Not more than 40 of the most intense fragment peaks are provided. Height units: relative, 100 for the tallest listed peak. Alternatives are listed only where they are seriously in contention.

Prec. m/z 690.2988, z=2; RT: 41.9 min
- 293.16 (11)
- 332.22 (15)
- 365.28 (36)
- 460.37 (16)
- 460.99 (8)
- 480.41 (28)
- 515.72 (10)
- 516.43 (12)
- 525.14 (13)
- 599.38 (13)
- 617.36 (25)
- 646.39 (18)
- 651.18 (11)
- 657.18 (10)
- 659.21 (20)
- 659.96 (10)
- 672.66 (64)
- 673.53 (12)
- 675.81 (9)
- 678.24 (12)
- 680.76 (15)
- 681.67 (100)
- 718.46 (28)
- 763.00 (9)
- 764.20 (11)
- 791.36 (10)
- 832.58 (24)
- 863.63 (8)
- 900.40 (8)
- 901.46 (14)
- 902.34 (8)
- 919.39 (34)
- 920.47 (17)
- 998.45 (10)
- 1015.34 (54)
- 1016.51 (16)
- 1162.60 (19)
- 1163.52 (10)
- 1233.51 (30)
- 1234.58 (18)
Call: (pyro)-QGYESNTHDFAK
Assignment confidence: very high
Elemental formula: C60H82N16O22
Calculated monoisotopic mass: 1378.5790 Da
Mass error: +3.0 ppm
Observed mass: 1378.583 Da
Fragment matches: 365.28 [y3]; 480.41 [y4]; 617.36 [y5]; 718.46 [y6]; 832.58 [y7]; 919.39 [y8]; 460.37 [y8^2]; 525.14 [y9^2]; 332.22 [b3]; 900.40 [b8]; 1015.34 [b9]; 1162.60 [b10]; 1233.51 [b11]; 599.38 [y5-18]; 901.46 [y8-18]; 998.45 [b9-17]; 681.67 [precursor-18^2]; 902.34 [y8-18 iso1]; 920.47 [y8 iso1]; 1016.51 [b9 iso1]; 1163.52 [b10 iso1]; 1234.58 [b11 iso1]

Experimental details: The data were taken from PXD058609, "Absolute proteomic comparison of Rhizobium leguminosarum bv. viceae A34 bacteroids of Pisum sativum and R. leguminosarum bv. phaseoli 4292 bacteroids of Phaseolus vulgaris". Recorded for this sample: material: root nodule bacteroids. Digestion was done with trypsin. The fragmentation method was CID, and the measurements were made on LTQ Orbitrap. Fragment tolerance: 0.5 m/z.